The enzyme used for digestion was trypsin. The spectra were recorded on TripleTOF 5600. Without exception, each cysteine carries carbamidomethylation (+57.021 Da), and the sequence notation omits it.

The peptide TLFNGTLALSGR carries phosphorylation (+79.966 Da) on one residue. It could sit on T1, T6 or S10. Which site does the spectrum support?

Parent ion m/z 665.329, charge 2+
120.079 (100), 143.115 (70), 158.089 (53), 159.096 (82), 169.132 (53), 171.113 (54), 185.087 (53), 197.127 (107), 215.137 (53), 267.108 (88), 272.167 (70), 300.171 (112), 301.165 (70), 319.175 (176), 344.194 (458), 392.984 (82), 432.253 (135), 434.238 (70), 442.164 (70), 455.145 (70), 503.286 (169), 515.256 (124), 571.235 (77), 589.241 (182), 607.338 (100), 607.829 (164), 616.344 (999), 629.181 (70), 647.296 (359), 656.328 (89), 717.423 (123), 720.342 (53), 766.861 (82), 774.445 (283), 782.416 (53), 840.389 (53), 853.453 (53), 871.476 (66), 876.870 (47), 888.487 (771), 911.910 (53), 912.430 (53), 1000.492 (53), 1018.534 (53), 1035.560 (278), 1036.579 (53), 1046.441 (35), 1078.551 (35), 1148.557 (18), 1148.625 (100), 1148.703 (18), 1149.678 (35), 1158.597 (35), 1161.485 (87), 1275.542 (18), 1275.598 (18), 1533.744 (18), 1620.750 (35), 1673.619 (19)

T1 accounts for y8+ at 774.445, y9+ at 888.487 and y10+ at 1035.560, which T6 cannot do. T1 accounts for y8+ at 774.445, y9+ at 888.487 and y10+ at 1035.560, which S10 cannot do. The modification resides on T1; written in full, T[Phospho]LFNGTLALSGR.

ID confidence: 99%
Ions assigned: 120.079 Imm-F | 158.089 y1-NH3+ | 197.127 b2-H3PO4+ | 215.137 internal TL | 267.108 a2+ | 301.165 y3-H2O+ | 319.175 y3+ | 344.194 b3-H3PO4+ | 432.253 y4+ | 503.286 y5+ | 515.256 b5-H3PO4+ | 616.344 precursor-H3PO4++ | 656.328 precursor-H2O++ | 717.423 y7+ | 774.445 y8+ | 871.476 y9-NH3+ | 888.487 y9+ | 1018.534 y10-NH3+ | 1035.560 y10+ | 1148.625 y11+